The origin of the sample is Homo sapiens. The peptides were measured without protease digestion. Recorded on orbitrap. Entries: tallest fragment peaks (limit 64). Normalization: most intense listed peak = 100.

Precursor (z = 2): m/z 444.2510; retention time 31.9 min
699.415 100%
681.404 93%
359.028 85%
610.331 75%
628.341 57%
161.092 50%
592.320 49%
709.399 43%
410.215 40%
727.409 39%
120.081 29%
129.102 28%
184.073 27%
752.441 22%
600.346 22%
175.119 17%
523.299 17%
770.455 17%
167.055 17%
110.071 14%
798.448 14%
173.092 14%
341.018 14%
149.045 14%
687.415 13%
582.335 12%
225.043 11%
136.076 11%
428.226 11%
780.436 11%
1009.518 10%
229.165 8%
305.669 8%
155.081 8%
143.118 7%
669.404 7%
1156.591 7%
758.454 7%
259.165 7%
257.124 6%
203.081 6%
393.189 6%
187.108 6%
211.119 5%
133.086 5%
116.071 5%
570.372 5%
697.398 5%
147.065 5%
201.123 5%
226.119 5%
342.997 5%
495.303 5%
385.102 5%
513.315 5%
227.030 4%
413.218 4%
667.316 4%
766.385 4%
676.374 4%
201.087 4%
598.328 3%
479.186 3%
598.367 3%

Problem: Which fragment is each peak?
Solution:
mz,ion
699.415,a7
610.331,b6-18
628.341,b6
161.092,y2
709.399,b7-18
410.215,b4-18
727.409,b7
600.346,a6
523.299,b5-18
770.455,a8
798.448,b8
173.092,a2
687.415,y7
428.226,b4
780.436,b8-18
305.669,b6-18^2
669.404,y7-18
758.454,y8
201.087,b2
598.367,y6-18

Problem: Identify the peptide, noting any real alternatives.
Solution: EAARLSVAA
Assignment confidence: 99%
Not ruled out: none in contention

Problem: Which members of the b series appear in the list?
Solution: b2, b4, b6, b7 and b8.

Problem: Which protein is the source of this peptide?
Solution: Plectin (PLEC, Q15149), residues 2416 to 2424.

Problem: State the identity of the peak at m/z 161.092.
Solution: The ion y2 gives the peak at m/z 161.092; it corresponds to the last 2 residues (AA), charge 1+.